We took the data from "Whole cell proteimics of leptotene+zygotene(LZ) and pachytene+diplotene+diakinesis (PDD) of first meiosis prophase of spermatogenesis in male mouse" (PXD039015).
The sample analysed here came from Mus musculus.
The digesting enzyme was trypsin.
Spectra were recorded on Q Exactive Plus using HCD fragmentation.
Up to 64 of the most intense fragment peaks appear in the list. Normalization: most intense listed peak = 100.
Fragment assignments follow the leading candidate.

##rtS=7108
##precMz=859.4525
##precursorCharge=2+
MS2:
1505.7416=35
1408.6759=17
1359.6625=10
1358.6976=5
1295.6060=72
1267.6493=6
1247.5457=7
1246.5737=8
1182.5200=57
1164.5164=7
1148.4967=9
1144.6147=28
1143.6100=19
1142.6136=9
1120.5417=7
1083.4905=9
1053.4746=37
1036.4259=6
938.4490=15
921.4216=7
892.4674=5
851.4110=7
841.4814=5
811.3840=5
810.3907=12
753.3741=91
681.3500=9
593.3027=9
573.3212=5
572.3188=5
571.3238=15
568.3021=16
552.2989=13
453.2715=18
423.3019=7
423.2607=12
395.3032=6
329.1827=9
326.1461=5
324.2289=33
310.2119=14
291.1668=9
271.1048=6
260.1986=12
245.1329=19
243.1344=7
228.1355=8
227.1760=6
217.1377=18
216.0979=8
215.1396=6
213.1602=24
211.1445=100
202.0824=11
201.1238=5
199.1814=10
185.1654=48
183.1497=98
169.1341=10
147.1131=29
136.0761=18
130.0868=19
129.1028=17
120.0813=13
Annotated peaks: 147.1131 y1 +K, 260.1986 y2 +L, 423.2607 y3 +Y, 552.2989 y4 +E, 681.3500 y5 +E, 810.3907 y6 +E, 938.4490 y7 +Q, 1053.4746 y8 +D, 1182.5200 y9 +E, 1295.6060 y10 +L, 1408.6759 y11 +L, 1505.7416 y12 +P, 753.3741 y12++, 213.1602 b2 +VL, 310.2119 b3 +P, 423.3019 b4 +L, 129.1028 y1-H2O, 130.0868 y1-NH3, 921.4216 y7-NH3, 1164.5164 y9-H2O, 185.1654 a2, 395.3032 a4, 183.1497 int. LP-CO, 199.1814 int. LL-CO, 211.1445 int. LP, 215.1396 int. LE-CO, 227.1760 int. LL, 243.1344 int. LE, 324.2289 int. LPL, 453.2715 int. PLLE, 568.3021 int. PLLED, 136.0761 immonium Y
Sequence: VLPLLEDQEEEYLK
Posterior probability: 99%
PTMs: none
Elemental formula: C78H124N16O27
Share of listed intensity explained: 74%
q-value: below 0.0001
From protein: Condensin-2 complex subunit G2 (Ncapg2, Q6DFV1)
Organism: Mus musculus
Neutral mass: 1716.890 Da
Residues the ladder does not order: V1-L2